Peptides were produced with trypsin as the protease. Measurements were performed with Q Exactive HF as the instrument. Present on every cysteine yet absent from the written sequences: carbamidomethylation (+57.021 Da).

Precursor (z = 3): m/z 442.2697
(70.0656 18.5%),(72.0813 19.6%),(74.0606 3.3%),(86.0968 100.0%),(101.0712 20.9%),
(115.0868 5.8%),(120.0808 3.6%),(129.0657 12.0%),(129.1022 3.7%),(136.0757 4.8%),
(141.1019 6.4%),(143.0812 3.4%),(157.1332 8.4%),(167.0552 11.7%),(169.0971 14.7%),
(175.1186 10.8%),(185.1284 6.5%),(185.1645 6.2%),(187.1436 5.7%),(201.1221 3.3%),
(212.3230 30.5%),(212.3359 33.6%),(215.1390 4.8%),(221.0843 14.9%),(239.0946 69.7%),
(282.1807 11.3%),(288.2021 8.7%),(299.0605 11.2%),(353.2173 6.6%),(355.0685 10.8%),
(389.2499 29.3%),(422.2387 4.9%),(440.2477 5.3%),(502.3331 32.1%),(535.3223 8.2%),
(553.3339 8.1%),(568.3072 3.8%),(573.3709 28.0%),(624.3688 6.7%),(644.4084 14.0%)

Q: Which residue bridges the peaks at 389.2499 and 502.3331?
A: Gap: 113.0832 | Match: leucine or isoleucine (L/I) | Residue mass: 113.0841

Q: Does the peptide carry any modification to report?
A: No, none to report.

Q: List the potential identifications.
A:
* GAPAIASLAALTLR	99%

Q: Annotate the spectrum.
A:
  175.1186 y1+
  288.2021 y2+
  389.2499 y3+
  502.3331 y4+
  573.3709 y5+
  644.4084 y6+
  129.0657 b2+
  568.3072 b7+
  101.0712 a2+
  115.0868 internal AA-CO
  141.1019 internal AP-CO
  143.0812 internal AA
  157.1332 internal AI-CO
  169.0971 internal AP
  185.1284 internal AI
  187.1436 internal LT-CO
  201.1221 internal SL
  215.1390 internal LT
  282.1807 internal PAI
  353.2173 internal APAI
  440.2477 internal PAIAS
  553.3339 internal PAIASL
  70.0656 Imm-P
  74.0606 Imm-T
  86.0968 Imm-L/I

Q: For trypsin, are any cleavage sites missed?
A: Missed sites: 0.